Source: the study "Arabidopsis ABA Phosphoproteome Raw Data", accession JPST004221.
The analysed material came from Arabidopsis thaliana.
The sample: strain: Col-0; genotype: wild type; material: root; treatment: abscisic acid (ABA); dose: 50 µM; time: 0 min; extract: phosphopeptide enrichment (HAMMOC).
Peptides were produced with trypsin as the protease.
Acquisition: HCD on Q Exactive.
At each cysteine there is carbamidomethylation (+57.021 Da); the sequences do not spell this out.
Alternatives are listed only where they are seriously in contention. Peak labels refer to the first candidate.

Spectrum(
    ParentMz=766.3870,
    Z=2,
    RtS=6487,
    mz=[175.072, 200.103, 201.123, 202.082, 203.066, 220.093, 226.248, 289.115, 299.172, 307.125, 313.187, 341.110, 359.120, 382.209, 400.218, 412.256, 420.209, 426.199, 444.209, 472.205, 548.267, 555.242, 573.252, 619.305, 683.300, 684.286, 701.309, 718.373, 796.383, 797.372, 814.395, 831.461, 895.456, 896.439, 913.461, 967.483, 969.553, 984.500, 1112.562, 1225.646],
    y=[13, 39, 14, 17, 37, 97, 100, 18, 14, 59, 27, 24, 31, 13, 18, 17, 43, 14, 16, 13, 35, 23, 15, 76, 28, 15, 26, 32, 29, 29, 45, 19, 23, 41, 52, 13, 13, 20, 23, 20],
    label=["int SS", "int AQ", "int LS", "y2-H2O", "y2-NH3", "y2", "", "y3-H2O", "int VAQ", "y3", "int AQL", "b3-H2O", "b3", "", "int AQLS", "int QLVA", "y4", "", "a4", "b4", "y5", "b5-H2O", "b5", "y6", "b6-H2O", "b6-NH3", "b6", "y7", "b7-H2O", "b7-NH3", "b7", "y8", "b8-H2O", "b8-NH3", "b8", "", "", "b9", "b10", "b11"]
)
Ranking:
1. EDNLTQLVAQLSSN 0.99
Mods: none
Theoretical neutral mass: 1530.7526 Da
Matched intensity: 87%
Measured neutral mass: 1530.759 Da
Residues the ladder does not order: E1-N3, S13-N14